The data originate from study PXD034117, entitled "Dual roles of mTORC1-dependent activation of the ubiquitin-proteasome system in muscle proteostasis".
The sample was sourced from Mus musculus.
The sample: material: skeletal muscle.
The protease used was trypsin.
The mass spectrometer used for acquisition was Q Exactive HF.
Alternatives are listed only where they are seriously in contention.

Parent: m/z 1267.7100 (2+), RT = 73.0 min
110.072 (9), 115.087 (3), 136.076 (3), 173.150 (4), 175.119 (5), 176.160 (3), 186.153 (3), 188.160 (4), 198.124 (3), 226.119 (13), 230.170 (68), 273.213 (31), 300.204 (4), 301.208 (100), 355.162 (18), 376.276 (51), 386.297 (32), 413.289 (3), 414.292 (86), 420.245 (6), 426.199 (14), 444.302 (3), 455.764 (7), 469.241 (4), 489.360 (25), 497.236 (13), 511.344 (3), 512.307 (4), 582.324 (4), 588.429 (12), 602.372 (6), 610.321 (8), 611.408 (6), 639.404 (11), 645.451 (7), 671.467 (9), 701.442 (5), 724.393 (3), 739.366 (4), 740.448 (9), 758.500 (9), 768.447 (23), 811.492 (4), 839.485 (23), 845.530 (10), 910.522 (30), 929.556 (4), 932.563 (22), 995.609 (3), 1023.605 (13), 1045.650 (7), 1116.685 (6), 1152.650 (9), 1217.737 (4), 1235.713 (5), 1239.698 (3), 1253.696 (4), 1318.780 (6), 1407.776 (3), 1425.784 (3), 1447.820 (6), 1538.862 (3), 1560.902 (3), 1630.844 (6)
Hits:
- (tmt)-ALPQEAAIETTAISSSM(ox)VIK(tmt) (0.99)
Formula: C105[13C]8H194N24[15N]2O36S | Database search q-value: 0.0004 | From protein: Titin (Ttn, A2ASS6) | Order not shown by the fragments: T11-A12, S14-M17
Labelled peaks:
301.21: b1
414.29: b2
230.17: intact tag
376.28: y1
386.30: a2
273.21: a1
910.52: b7
489.36: y2
839.49: b6
768.45: b5
932.56: y7-CH4SO
355.16: internal PQE
426.20: internal PQEA
226.12: internal PQ
497.24: internal PQEAA
1023.61: b8
588.43: y3
639.40: b4
845.53: y6-CH4SO
671.47: y4-CH4SO
1152.65: b9
740.45: a5
758.50: y5-CH4SO
610.32: internal PQEAAI
1045.65: y8-CH4SO
1116.69: y9-CH4SO
1447.82: y12-CH4SO
1318.78: y11-CH4SO
611.41: a4
1235.71: precursor-CH4SO++
811.49: a6
1253.70: b10
1217.74: y10-CH4SO
1425.78: b12
995.61: a8
511.34: b3
198.12: internal PQ-CO
1560.90: y13-CH4SO
1407.78: b12-H2O
1538.86: b13